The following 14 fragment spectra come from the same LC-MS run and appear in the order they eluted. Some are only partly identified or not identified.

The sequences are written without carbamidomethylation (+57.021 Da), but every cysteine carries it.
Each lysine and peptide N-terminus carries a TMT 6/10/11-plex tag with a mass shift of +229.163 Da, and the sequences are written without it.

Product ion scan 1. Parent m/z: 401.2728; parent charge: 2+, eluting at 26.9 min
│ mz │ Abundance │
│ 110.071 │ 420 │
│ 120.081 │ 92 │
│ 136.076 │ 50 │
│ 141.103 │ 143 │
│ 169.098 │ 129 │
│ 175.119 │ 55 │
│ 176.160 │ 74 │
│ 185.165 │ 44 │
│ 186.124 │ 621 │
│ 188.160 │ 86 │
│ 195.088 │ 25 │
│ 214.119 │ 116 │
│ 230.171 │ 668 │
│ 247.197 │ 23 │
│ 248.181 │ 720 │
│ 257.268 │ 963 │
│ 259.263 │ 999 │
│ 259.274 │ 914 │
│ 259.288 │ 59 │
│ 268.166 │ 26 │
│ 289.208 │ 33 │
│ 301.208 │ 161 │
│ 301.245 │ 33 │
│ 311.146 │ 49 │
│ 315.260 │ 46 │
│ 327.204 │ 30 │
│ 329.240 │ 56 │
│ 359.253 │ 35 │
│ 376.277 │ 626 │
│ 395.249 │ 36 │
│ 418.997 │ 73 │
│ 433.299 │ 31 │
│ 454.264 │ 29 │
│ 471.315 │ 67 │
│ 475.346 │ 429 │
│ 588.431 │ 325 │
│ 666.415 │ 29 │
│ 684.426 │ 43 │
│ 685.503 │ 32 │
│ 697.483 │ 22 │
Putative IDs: no reliable match
Measured neutral mass: 800.531 Da

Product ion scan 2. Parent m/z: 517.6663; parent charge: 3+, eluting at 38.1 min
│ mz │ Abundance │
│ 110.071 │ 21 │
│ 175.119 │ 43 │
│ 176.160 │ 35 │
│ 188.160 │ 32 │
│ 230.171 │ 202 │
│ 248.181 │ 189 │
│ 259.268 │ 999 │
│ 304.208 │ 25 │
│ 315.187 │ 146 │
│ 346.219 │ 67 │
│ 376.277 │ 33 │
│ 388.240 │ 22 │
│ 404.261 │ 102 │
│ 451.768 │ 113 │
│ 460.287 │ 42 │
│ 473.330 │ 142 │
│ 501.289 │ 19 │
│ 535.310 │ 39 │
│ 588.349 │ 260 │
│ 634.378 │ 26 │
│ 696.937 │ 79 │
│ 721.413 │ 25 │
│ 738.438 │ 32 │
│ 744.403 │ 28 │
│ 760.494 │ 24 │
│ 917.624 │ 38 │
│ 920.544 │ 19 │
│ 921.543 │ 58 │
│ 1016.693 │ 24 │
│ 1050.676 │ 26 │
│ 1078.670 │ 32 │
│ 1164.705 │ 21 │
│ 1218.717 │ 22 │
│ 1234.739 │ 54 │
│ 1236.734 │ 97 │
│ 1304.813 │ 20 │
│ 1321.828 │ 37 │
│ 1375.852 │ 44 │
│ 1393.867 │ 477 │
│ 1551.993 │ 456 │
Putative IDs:
1) GTFVSKPK (confidence 0.90)
Measured neutral mass: 1549.977 Da
What each peak is: cleaved tag (230.171); y1 (376.277); b2 (388.240); y2 (473.330); b3 (535.310); b4 (634.378); b5 (721.413); y4 (917.624); y5 (1016.693); a6 (1050.676); b6 (1078.670)

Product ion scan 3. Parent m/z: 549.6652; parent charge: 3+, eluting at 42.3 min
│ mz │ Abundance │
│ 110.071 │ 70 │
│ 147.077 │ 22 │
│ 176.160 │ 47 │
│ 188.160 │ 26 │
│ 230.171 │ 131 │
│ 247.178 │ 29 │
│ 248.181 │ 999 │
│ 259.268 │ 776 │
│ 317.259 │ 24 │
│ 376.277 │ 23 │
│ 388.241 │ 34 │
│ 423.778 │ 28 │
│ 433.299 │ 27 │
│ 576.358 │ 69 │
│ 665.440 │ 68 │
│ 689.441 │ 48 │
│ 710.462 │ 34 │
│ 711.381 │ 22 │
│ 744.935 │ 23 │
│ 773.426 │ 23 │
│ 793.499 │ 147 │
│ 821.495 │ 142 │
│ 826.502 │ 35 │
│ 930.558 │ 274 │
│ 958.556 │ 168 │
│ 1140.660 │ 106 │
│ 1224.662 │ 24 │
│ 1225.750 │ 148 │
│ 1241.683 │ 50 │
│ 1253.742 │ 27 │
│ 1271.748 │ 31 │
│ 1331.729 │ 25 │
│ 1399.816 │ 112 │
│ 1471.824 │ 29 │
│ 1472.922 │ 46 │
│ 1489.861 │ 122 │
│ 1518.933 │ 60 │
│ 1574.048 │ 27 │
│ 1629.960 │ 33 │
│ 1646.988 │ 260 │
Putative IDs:
1) LHNNIHLAEK (confidence 0.65)
Measured neutral mass: 1645.974 Da
What each peak is: imm(H) (110.071); cleaved tag (230.171); y1 (376.277); y3 (576.358); y4 (689.441); b5 (821.495); y5 (826.502); p (1646.988)

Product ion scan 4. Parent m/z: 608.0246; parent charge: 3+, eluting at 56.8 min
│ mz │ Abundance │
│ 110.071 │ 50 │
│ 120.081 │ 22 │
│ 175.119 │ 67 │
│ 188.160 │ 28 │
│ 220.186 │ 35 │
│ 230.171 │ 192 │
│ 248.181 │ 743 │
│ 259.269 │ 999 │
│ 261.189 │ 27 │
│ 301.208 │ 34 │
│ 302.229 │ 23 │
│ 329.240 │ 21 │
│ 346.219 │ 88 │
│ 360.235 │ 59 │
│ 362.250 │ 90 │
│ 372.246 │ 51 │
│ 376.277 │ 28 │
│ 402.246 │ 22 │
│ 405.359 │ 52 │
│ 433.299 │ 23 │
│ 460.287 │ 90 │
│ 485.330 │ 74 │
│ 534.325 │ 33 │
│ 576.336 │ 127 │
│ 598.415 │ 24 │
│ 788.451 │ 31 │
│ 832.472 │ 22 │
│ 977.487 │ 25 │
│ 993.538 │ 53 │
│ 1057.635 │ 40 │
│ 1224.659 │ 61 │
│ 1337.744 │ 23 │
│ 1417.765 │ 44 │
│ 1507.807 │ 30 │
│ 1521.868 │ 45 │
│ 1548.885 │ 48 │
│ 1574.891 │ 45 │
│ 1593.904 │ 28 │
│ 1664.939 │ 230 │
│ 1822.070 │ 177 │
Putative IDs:
1) ADEKFESLLRR (confidence 0.35)
Measured neutral mass: 1821.052 Da
What each peak is: imm(F) (120.081); y1 (175.119); cleaved tag (230.171); b1 (301.208); y10 (1521.868); p (1822.070)

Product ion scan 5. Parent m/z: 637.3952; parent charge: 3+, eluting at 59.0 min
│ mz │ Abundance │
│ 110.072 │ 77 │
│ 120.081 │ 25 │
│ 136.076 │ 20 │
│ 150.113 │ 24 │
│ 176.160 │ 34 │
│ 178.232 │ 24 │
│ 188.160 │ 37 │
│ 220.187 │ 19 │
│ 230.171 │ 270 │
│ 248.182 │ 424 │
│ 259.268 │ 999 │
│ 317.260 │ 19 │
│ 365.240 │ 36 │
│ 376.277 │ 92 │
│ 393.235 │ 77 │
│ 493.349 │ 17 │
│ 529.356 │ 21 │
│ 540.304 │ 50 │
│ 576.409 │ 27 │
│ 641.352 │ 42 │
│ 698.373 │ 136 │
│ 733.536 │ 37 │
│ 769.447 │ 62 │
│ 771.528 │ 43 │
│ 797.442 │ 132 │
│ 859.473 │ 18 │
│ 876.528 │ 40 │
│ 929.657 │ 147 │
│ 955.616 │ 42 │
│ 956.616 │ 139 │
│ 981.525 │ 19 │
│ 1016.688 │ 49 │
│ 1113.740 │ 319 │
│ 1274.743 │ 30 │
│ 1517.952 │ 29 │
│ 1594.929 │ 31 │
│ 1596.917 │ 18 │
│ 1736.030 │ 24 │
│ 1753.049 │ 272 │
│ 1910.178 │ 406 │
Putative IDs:
1) YFTTKPLQPK (confidence 0.45)
Measured neutral mass: 1909.164 Da
What each peak is: imm(F) (120.081); imm(Y) (136.076); cleaved tag (230.171); a1 (365.240); y1 (376.277); b1 (393.235); b2 (540.304); b3 (641.352); y9 (1517.952); p (1910.178)

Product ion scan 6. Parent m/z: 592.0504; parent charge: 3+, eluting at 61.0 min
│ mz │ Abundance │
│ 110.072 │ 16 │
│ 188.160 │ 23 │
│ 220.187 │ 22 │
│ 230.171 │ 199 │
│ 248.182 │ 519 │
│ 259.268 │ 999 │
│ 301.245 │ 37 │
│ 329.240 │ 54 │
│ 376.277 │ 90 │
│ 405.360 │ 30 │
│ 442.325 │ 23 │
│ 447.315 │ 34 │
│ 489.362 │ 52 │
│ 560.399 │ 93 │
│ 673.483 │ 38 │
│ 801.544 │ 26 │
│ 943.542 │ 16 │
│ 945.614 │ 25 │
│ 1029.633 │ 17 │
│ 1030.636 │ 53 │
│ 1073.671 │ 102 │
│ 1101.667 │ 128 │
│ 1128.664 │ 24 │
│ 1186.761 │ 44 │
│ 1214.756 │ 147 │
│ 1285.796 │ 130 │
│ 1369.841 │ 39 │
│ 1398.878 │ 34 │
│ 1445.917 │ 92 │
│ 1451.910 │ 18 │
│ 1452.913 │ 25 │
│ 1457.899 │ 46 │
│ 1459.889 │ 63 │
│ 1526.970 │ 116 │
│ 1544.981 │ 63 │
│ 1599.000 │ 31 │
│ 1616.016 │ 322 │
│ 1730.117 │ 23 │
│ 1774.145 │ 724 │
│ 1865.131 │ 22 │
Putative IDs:
1) SEGLKQLALK (confidence 0.85)
Measured neutral mass: 1773.129 Da
What each peak is: cleaved tag (230.171); y1 (376.277); y2 (489.362); y3 (560.399); y4 (673.483); y5 (801.544); a6 (1073.671); b6 (1101.667); a7 (1186.761); b7 (1214.756); b8 (1285.796); b9 (1398.878); p (1774.145)

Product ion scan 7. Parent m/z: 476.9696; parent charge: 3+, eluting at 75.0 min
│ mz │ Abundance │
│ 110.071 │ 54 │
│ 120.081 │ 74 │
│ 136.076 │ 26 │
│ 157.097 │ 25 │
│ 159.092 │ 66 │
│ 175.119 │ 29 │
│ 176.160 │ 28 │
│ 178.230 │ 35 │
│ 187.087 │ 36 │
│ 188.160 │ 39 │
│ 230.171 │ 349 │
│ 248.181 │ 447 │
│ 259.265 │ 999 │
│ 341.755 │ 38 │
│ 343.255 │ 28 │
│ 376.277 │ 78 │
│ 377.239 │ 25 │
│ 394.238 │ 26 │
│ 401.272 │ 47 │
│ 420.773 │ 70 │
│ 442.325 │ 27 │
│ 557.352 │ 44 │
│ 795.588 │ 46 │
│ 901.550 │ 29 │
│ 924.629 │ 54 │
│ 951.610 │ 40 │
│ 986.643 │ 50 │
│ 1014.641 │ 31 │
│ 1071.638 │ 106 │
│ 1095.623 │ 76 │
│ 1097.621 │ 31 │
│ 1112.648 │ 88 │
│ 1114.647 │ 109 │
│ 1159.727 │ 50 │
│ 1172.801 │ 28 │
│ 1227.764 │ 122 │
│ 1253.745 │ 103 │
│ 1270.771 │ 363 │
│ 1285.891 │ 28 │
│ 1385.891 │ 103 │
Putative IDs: unknown
Measured neutral mass: 1427.887 Da

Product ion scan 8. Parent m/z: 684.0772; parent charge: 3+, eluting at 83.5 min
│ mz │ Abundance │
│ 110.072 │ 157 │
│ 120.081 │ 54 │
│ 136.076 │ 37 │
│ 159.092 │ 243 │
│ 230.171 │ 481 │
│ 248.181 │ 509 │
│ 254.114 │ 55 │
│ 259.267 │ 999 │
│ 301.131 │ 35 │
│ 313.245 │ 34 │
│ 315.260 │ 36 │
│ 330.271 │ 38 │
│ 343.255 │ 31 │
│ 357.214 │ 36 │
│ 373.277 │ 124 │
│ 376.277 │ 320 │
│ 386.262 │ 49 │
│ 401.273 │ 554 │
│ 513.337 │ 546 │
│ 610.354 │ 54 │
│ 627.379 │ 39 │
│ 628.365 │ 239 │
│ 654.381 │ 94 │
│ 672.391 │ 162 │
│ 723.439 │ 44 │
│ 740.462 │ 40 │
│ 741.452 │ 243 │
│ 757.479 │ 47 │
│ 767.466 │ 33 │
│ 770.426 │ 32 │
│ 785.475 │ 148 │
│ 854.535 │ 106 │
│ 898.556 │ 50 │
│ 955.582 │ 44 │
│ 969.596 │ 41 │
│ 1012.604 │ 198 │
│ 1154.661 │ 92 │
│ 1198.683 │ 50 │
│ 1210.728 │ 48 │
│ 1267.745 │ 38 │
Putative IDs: no peptide assigned
Measured neutral mass: 2049.210 Da

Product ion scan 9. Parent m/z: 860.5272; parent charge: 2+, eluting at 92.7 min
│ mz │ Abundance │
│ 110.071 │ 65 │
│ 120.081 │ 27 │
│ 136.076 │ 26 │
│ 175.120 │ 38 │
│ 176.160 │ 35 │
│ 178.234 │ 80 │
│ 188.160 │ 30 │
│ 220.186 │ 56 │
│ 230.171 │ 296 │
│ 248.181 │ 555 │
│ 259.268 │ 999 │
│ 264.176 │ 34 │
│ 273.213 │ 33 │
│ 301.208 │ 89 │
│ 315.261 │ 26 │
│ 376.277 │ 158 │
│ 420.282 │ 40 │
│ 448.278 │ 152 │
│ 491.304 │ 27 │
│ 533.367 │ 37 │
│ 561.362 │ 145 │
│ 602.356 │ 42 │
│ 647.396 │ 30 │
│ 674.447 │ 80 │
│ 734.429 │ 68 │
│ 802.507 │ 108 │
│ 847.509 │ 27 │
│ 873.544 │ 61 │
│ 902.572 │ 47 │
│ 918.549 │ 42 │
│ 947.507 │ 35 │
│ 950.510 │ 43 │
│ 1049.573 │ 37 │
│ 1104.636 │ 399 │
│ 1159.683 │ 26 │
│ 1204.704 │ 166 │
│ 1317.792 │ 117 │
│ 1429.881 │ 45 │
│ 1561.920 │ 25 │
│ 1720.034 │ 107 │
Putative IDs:
1) IICPGKVYRR (confidence 0.30)
Measured neutral mass: 1719.040 Da
What each peak is: imm(Y) (136.076); y1 (175.120); cleaved tag (230.171); a1 (315.261)
Likely interfering peptide: IKSDSDVLLVVGIGGSYLGAR (3+, m/z 859.84): b4 (902.572); y10 (950.510); y11 (1049.573); b6 (1104.636)

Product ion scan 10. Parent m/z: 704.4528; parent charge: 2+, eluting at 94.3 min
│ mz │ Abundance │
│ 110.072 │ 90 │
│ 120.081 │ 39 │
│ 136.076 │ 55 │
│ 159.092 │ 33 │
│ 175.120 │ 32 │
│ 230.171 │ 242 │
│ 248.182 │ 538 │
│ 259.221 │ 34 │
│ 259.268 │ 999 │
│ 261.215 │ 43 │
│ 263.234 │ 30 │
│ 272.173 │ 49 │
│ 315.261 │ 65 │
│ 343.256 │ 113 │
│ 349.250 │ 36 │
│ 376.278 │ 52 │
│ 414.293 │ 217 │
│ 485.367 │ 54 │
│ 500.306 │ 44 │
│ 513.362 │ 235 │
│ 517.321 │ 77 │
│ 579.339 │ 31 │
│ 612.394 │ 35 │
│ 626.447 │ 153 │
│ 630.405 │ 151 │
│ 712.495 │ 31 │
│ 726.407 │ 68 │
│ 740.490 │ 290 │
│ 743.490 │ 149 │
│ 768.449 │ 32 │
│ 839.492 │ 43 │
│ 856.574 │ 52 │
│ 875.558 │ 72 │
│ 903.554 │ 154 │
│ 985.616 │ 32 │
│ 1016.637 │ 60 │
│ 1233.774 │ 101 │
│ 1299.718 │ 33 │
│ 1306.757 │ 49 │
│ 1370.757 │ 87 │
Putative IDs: unidentified
Measured neutral mass: 1406.891 Da

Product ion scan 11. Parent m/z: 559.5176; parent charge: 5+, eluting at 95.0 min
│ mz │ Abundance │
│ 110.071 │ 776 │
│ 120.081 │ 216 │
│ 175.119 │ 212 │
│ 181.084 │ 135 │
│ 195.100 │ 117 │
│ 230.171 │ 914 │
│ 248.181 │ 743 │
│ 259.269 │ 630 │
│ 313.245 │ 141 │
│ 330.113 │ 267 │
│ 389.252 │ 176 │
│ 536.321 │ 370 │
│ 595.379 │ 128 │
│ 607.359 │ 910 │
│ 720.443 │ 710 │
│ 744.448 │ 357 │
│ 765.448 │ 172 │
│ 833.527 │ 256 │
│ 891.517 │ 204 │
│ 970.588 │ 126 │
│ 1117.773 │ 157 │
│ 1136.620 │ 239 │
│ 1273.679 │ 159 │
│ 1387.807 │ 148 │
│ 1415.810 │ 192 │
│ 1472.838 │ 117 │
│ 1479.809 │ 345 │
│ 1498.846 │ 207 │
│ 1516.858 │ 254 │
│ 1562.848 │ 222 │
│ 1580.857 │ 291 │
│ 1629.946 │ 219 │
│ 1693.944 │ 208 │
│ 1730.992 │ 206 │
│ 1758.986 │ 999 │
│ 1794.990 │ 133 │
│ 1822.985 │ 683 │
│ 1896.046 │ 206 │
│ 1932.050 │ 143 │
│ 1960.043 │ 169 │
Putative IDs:
1) QAMKPDTIHTLEHLLAFTIR (confidence 0.90)
Measured neutral mass: 2792.552 Da
What each peak is: imm(H) (110.071); imm(F) (120.081); y1 (175.119); cleaved tag (230.171); y3 (389.252); y4 (536.321); y5 (607.359); y6 (720.443); y7 (833.527); y8 (970.588)

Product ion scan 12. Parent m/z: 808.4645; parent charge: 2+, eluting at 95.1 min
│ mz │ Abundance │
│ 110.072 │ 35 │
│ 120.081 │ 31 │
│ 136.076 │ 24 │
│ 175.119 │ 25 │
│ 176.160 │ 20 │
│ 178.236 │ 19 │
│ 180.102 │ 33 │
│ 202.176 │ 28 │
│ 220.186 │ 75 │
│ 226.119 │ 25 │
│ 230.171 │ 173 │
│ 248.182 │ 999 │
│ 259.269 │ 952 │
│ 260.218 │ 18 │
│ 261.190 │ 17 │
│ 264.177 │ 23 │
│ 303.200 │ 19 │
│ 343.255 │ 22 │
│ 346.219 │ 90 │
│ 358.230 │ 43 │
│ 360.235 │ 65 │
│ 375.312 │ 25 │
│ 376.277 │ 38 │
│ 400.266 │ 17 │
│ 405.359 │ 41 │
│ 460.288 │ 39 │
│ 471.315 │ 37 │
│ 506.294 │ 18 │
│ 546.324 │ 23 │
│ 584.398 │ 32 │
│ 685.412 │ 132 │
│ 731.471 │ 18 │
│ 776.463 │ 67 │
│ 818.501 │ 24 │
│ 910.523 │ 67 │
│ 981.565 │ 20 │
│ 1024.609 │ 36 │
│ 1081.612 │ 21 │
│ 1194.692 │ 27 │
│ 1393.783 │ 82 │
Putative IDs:
1) QLLFSYISM[+15.9949]IR (confidence 0.70)
Measured neutral mass: 1614.914 Da
What each peak is: imm(F) (120.081); imm(Y) (136.076); y1 (175.119); cleaved tag (230.171); b1 (358.230); b2 (471.315); b3 (584.398); b4 (731.471); p-CH4SO^2+ (776.463); b5 (818.501); b6 (981.565); y9-CH4SO (1081.612); y10-CH4SO (1194.692)

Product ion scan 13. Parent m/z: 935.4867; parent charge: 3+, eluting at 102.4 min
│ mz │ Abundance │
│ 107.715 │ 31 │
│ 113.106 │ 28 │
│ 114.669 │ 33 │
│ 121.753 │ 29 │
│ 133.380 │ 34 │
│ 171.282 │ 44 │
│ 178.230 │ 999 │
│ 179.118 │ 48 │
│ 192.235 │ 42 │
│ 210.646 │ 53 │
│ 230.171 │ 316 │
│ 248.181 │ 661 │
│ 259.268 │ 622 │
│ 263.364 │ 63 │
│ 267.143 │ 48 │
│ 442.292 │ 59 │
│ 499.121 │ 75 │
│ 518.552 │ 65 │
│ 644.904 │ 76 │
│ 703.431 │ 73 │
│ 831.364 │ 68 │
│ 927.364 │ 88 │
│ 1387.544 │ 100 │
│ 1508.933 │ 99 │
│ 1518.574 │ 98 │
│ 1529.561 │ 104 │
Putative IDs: not identified
Measured neutral mass: 2803.438 Da

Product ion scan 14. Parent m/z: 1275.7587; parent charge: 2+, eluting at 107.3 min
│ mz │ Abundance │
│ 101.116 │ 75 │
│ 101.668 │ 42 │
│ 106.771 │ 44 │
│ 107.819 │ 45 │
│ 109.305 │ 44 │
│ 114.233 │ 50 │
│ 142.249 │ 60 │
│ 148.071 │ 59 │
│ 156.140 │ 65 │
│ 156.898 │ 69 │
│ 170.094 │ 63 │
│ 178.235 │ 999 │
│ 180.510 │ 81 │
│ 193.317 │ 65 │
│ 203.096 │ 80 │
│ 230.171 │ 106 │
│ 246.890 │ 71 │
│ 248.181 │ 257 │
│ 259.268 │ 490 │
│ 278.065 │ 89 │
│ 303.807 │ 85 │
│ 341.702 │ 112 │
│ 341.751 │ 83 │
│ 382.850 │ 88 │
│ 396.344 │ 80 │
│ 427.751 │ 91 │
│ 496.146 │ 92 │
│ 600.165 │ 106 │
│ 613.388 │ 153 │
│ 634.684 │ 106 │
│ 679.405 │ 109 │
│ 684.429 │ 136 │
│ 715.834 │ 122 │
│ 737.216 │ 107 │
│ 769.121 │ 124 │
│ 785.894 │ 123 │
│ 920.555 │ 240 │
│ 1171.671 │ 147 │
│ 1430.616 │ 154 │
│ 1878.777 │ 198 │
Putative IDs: none found
Measured neutral mass: 2549.503 Da

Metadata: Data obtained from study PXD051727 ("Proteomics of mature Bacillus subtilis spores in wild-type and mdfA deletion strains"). This one is from Bacillus subtilis PY79. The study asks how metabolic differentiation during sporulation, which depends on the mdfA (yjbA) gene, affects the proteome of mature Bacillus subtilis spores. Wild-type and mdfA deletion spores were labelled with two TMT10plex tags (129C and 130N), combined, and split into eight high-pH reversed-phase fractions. Digestion enzyme: trypsin. Instrument: Orbitrap Fusion.